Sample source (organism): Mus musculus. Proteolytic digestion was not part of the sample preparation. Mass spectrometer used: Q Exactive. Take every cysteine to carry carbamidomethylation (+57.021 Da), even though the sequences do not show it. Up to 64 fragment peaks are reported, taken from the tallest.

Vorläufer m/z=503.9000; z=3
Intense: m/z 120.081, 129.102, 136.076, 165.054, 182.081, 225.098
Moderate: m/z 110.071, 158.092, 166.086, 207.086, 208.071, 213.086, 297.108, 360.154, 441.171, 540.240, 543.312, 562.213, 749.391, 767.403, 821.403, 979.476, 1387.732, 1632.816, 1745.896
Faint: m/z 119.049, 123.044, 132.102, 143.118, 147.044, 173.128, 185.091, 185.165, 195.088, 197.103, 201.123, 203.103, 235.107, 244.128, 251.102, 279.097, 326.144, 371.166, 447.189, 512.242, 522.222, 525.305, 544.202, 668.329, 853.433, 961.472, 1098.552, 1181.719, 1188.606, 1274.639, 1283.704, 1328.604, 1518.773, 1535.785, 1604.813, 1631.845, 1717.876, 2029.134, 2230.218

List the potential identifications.
SHTDVKVPDFSDY - 99%

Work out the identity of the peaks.
110.071 is H immonium | 120.081 is F immonium | 136.076 is Y immonium | 182.081 is y1 | 185.091 is internal-PD-CO | 197.103 is a2 | 207.086 is b2-H2O | 213.086 is internal-PD | 225.098 is b2 | 235.107 is internal-FS | 279.097 is y2-H2O | 297.108 is y2 | 326.144 is b3 | 360.154 is internal-PDF | 441.171 is b4 | 447.189 is internal-PDFS | 512.242 is a5 | 522.222 is b5-H2O | 540.240 is b5 | 562.213 is internal-PDFSD | 668.329 is b6 | 749.391 is b7-H2O | 767.403 is b7 | 961.472 is b9-H2O | 979.476 is b9 | 1328.604 is b12